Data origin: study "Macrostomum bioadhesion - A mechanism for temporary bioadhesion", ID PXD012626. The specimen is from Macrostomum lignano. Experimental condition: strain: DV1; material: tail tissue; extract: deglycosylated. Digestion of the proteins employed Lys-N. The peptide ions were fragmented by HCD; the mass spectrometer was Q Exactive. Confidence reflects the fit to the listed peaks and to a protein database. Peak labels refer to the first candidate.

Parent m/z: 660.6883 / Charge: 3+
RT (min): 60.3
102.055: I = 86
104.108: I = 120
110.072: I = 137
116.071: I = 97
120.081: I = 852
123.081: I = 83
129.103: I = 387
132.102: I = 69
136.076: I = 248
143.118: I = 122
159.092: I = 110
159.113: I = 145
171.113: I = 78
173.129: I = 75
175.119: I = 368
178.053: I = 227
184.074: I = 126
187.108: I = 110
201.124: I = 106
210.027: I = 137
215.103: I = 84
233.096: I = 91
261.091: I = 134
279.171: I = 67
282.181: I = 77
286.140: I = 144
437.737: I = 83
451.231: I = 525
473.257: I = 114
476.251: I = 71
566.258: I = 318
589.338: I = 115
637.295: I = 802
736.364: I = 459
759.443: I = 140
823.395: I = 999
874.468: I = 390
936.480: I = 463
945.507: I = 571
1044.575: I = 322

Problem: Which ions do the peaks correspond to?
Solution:
175.119	y1 +R
451.231	y3 +FE
566.258	y4 +D
637.295	y5 +A
736.364	y6 +V
823.395	y7 +S
936.480	y8 +L
476.251	b4
589.338	b5 +I
759.443	b7 +AV
874.468	b8 +D
437.737	b8^2
945.507	b9 +A
473.257	b9^2
1044.575	b10 +V
143.118	int AV-CO
159.113	int SV-CO
171.113	int AV
173.129	int LS-CO
187.108	int SV
201.124	int LS
215.103	int VD
286.140	int AVD
102.055	E immonium
120.081	F immonium

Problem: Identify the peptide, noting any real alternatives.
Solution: KFAEIAVDAVLSVADFER - secure, 99%

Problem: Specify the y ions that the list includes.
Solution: y1, y3, y4, y5, y6, y7 and y8.

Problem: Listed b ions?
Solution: b4, b5, b7, b8, b9 and b10.

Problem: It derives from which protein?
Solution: T-complex protein 1 subunit epsilon (A0A1I8GG38), residues 189 to 206 (not unique: other genes encoding it, 4).